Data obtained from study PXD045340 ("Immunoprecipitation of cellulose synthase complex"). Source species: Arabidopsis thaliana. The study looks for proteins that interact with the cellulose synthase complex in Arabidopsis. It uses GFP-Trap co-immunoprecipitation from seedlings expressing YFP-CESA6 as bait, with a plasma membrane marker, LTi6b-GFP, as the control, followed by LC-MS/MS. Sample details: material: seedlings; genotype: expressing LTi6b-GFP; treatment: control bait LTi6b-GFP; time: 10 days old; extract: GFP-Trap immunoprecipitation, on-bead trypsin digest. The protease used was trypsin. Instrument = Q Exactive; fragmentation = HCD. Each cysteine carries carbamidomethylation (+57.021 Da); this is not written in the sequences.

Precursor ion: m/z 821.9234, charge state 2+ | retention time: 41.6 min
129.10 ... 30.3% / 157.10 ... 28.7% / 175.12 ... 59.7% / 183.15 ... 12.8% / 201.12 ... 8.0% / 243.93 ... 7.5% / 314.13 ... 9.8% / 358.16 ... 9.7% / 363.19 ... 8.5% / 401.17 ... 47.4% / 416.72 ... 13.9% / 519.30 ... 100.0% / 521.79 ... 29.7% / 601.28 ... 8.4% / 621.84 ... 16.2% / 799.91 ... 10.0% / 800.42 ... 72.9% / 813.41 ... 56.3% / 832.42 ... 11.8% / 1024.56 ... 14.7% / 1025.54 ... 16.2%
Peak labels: y1 +R = 175.12; y4 +STR = 519.30; y7 +PTD = 832.42; y7^2+ = 416.72; y9^2+ +PI = 521.79; y11^2+ +VT = 621.84; b1 +[+43.0058]-I = 157.10; b3 +ED = 401.17; b5 +VT = 601.28; y9-18 = 1024.56; y9-17 = 1025.54; a1 = 129.10; precursor-17^2+ = 813.41; int(VT) = 201.12; int(PTD) = 314.13
Best hit: [+43.0058]-IEDVTPIPTDSTRR
Confidence in the match: about even
Precursor neutral mass: 1641.832 Da